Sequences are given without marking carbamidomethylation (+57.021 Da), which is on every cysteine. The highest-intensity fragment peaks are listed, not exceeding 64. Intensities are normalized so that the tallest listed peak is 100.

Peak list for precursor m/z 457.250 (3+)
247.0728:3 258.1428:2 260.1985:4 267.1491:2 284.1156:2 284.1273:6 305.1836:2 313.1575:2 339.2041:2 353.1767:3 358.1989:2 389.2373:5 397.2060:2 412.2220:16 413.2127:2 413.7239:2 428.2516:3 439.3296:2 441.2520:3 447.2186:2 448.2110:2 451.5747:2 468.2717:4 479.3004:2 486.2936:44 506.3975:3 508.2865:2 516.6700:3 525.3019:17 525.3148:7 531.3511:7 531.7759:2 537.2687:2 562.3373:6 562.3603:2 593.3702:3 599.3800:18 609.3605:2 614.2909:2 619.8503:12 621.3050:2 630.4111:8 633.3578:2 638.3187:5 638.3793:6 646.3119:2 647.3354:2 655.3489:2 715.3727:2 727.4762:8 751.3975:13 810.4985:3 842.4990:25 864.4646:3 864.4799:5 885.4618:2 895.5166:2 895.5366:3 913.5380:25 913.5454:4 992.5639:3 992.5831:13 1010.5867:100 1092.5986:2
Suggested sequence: MDIPADKIPELK, probability 99%
PTMs: none; Formula: C61H104N14O19S; Monoisotopic mass: 1368.7323 Da; Matched intensity: 68%; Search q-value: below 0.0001; Order not fixed by the main ion series: L11-K12
What each peak is:
y2+: 260.1985
y3+: 389.2373
y4+: 486.2936
y5+: 599.3800
y6+: 727.4762
y7+: 842.4990
y8+: 913.5380
y9+: 1010.5867
y10++: 562.3373
y11++: 619.8503
b2+: 247.0728
y8-H2O+: 895.5166
y9-H2O+: 992.5831
parent-NH3+++: 451.5747
int. DIPA: 397.2060
int. PADK: 412.2220
int. ADKI: 428.2516
int. PADKI: 525.3019

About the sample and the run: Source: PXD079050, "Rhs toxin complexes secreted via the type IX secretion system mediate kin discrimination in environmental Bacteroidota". Organism: Chryseobacterium nematophagum. Experimental condition: material: culture supernatant (secreted proteins); genotype: wild type; time: overnight culture; extract: TCA precipitation. Protease used: trypsin. Instrument used: timsTOF HT.